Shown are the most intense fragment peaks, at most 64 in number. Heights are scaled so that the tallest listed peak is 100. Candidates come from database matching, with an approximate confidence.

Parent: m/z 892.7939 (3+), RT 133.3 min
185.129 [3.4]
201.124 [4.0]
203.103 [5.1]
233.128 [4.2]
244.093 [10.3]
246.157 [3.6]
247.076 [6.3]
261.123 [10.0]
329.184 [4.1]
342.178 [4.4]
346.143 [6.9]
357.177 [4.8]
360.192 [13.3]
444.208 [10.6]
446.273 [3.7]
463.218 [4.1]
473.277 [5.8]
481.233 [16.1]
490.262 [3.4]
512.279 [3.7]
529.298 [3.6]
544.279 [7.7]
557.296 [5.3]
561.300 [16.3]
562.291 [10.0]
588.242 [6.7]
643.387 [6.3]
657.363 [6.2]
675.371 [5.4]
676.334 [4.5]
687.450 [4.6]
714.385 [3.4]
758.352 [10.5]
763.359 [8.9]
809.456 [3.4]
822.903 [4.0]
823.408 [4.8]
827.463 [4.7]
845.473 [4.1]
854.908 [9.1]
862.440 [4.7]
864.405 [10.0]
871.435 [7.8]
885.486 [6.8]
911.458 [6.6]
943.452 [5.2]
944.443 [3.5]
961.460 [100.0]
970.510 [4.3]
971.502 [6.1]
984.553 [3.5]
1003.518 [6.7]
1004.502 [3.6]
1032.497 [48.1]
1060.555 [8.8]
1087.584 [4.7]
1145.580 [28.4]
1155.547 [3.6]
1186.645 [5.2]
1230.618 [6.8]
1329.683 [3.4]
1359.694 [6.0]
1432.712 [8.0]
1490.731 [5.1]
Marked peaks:
490.262	y4
561.300	y5 +A
676.334	y6 +D
763.359	y7 +S
864.405	y8 +T
961.460	y9 +P
481.233	y9^2
1032.497	y10 +A
1145.580	y11 +I
1490.731	y14 +MDV
203.103	b2 +TT
463.218	b4 +PY
562.291	b5 +V
675.371	b6 +I
845.473	b8 +GI
1087.584	b11 +GNA
1186.645	b12 +V
1432.712	b14 +MD
943.452	y9-18
944.443	y9-17
544.279	b5-18
657.363	b6-18
714.385	b7-18
827.463	b8-18
185.129	internal-IA
233.128	internal-PY-28
247.076	internal-MD
261.123	internal-PY
342.178	internal-GIGN
346.143	internal-VMD
357.177	internal-APTS
360.192	internal-PYV
473.277	internal-PYVI
Putative peptide: TTPYVIGIGNAVMDVIAPTSDASLDR
Estimated confidence: 99%
Chemical formula: C116H190N30O40S; Precursor error: +4.6 ppm; Bonds covered: 16 of 25; Organism: Paracoccus denitrificans; Observed mass: 2675.360 Da
Probable co-eluting peptide: SLQDIIAILGM[Oxidation]DELSEEDKLTVAR, charge 3, m/z 892.47; its peaks: b2 201.124, y2 246.157, b3 329.184, b4 444.208, y4 446.273, b5 557.296, y6 687.450

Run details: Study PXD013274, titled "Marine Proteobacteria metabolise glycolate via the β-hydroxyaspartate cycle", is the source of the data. Sample from Paracoccus denitrificans PD1222. Sample details: strain: PD1222; material: cells; time: mid-exponential phase; extract: SDS lysate, tryptic peptides (SP3). Proteolytic enzyme: trypsin. The data come from Q Exactive.